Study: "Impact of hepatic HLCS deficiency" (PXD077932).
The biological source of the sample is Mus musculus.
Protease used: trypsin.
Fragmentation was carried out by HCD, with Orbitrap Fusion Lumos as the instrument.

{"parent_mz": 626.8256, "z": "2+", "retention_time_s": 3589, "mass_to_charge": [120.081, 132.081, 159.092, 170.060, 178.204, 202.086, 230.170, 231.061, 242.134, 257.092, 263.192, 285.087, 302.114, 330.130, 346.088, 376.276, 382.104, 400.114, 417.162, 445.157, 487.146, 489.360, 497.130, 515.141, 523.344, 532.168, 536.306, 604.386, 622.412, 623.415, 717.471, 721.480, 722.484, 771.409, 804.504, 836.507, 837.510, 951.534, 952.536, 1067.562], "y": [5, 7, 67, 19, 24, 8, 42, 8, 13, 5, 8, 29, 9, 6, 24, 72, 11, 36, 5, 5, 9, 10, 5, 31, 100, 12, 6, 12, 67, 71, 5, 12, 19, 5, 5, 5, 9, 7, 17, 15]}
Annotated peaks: 376.28 (y1) | 523.34 (y2) | 622.41 (y3) | 721.48 (y4) | 836.51 (y5) | 951.53 (y6) | 302.11 (b2) | 532.17 (b4) | 231.06 (int. DD) | 330.13 (int. DDV) | 346.09 (int. DDD) | 445.16 (int. DDDV) | 120.08 (imm. F) | 159.09 (imm. W) | 230.17 (cleaved tag)
Proposed sequence: WDDDVVFK[TMT6plex], very strong
Modified residues: a TMT 6/10/11-plex tag on K8
Formula: C56[13C]4H86N11[15N]O17
Calculated monoisotopic mass: 1251.6338 Da
Error: +2.2 ppm
Share of listed intensity explained: 54%
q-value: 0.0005
Protein: Spliceosome-associated protein CWC15 homolog (Cwc15, Q9JHS9)
Residues: 188-195
Neutral mass: 1251.637 Da
Residues the ladder does not order: W1-D2